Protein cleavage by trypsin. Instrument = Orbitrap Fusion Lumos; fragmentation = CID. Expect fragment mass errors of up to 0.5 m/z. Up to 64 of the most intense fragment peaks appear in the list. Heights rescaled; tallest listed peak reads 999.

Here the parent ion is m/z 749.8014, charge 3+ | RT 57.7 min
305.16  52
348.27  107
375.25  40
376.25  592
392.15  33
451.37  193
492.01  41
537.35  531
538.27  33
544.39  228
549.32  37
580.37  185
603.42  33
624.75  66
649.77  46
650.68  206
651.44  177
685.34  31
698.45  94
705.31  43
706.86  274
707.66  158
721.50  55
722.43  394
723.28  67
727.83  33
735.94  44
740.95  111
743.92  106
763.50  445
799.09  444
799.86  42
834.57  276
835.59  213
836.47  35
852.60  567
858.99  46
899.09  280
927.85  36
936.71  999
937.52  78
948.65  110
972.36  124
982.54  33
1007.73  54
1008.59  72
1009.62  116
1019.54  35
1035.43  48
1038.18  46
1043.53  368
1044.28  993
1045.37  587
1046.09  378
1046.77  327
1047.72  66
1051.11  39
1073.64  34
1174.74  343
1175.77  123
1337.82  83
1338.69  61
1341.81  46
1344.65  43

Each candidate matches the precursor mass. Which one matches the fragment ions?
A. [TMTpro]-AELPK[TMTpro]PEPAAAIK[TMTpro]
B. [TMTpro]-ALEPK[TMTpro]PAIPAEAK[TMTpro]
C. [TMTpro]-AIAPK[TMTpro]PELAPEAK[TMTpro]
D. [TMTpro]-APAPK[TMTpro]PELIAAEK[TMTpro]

The answer is D, [TMTpro]-APAPK[TMTpro]PELIAAEK[TMTpro]. Series b and y, matched ions: 6 for A, 8 for B, 6 for C and 19 for D.

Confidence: 0.99
What each peak is: {"451.37": "y1", "580.37": "y2", "651.44": "y3", "722.43": "y4", "835.59": "y5", "948.65": "y6", "1174.74": "y8", "852.60": "y10 2+", "936.71": "y12 2+", "376.25": "b1", "544.39": "b3", "1073.64": "b5", "537.35": "b5 2+", "650.68": "b7 2+", "706.86": "b8 2+", "763.50": "b9 2+", "799.09": "b10 2+", "834.57": "b11 2+", "899.09": "b12 2+", "348.27": "a1", "743.92": "precursor-H2O 3+", "723.28": "y4 13C", "836.47": "y5 13C", "1175.77": "y8 13C"}